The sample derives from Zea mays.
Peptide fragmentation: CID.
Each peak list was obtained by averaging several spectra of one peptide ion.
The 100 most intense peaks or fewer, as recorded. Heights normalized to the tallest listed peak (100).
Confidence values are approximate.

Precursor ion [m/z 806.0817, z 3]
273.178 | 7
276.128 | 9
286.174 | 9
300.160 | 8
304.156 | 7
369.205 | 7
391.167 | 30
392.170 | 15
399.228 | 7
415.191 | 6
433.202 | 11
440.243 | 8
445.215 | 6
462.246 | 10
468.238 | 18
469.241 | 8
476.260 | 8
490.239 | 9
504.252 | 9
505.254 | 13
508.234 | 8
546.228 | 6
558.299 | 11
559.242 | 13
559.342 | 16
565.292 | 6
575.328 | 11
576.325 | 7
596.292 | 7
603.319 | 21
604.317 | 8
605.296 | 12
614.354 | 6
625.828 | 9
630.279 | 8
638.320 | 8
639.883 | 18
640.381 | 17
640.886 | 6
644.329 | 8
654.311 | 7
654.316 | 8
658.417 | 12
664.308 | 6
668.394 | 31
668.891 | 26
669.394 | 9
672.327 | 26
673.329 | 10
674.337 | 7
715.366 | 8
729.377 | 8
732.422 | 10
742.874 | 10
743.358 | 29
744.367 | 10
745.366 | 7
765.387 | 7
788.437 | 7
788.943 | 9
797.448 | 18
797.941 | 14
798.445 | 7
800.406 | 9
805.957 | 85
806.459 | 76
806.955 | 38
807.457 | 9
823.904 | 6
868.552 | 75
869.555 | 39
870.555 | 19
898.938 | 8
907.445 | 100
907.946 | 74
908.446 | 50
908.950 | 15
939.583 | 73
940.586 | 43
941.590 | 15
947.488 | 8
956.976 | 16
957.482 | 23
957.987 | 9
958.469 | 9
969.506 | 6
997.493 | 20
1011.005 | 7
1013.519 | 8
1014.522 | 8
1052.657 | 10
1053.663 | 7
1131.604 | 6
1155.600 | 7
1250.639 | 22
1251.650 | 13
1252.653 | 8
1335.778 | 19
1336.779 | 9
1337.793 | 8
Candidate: FGWIVPAYTMPANLEHMAVLR - 0.99
Modifications: none
Chemical formula: C113H170N28O27S2
Calculated monoisotopic mass: 2415.2232 Da
Explained intensity: 30%
Backbone bonds with an ion: 4 of 20
Order not fixed by the main ion series: F1-W3, P6-M10, P11-R21
Ion assignments:
ion	m/z
b3	391.167
b3 M+1	392.170
internal WIV	399.228
internal PAYT	433.202
a4	476.260
b4	504.252
a5	575.328
a5 M+1	576.325
b5	603.319
b5 M+1	604.317
y11++	625.828
prec-NH3+++	800.406
y16-NH3++	898.938
y16++	907.445
y16++ M+1	907.946
y16++ M+2	908.446
y16++ M+3	908.950
y17++	956.976
y17++ M+1	957.482
y17++ M+2	957.987
y18++	1013.519
y11	1250.639
y11 M+1	1251.650
y11 M+2	1252.653